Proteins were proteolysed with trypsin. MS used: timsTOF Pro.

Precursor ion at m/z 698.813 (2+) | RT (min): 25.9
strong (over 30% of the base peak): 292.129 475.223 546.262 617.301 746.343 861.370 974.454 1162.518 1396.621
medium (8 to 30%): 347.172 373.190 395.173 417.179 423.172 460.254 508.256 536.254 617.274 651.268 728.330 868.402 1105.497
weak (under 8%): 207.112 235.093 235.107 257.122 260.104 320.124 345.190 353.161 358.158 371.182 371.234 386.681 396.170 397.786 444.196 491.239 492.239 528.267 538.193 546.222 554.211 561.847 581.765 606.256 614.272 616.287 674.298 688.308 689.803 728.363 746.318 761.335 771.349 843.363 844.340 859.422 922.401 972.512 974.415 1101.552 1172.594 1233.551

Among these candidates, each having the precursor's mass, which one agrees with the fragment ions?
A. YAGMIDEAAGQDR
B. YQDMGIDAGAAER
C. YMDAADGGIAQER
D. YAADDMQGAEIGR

(A)

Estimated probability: 0.99
Peak assignments:
a2+: 207.112
b2+: 235.107
int(AGQ): 257.122
b3+: 292.129
int(AGMI): 373.190
a4+: 395.173
int(GMID): 417.179
b4+: 423.172
y4+: 475.223
a5+: 508.256
b5+: 536.254
y5+: 546.262
y11++: 581.765
y12++: 617.274
y6+: 617.301
precursor-H2O++: 689.803
y7-H2O+: 728.330
y7+: 746.343
y8-H2O+: 843.363
y8-NH3+: 844.340
y8+: 861.370
b9+: 922.401
y9+: 974.454
y10+: 1105.497
y11+: 1162.518
y12+: 1233.551
precursor+: 1396.621
Probable co-eluting peptide: ADLVEPPPEDDAK [z=2] - b5+ 528.267, y6+ 674.298, y7+ 771.349, y8+ 868.402